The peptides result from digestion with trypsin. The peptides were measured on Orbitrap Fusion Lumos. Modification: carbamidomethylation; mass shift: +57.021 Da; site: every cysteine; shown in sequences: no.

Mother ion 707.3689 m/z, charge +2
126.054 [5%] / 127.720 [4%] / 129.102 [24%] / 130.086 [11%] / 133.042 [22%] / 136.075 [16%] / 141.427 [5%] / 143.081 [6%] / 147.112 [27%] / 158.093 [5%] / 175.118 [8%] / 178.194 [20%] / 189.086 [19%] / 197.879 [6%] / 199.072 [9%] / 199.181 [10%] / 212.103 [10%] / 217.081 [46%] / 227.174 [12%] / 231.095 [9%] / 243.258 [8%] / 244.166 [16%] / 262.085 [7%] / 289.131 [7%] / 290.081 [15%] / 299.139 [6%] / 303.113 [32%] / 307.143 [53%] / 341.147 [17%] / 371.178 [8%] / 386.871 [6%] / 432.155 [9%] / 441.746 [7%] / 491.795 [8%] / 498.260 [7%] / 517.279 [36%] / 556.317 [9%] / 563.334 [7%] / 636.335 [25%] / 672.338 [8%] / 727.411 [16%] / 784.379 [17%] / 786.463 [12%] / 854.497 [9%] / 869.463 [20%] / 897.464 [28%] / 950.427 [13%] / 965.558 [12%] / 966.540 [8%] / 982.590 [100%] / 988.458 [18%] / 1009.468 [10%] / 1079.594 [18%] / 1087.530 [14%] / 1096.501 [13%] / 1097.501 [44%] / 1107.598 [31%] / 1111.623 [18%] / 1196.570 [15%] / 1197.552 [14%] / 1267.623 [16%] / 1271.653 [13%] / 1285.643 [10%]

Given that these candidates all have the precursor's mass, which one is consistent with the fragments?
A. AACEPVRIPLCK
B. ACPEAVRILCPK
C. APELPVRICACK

A
Counting the matched b and y ions gives 17 for A, 7 for B and 4 for C.

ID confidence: 99%
Fragment ions: 147.112 (y1); 307.143 (y2); 517.279 (y4); 786.463 (y6); 982.590 (y8); 491.795 (y8++); 1111.623 (y9); 556.317 (y9++); 1271.653 (y10); 636.335 (y10++); 143.081 (b2); 303.113 (b3); 432.155 (b4); 784.379 (b7); 897.464 (b8); 1107.598 (b10); 1267.623 (b11); 129.102 (y1-H2O); 130.086 (y1-NH3); 289.131 (y2-H2O); 965.558 (y8-NH3); 869.463 (a8); 1079.594 (a10); 262.085 (int. CE-CO); 290.081 (int. CE); 133.042 (imm(C(cam)))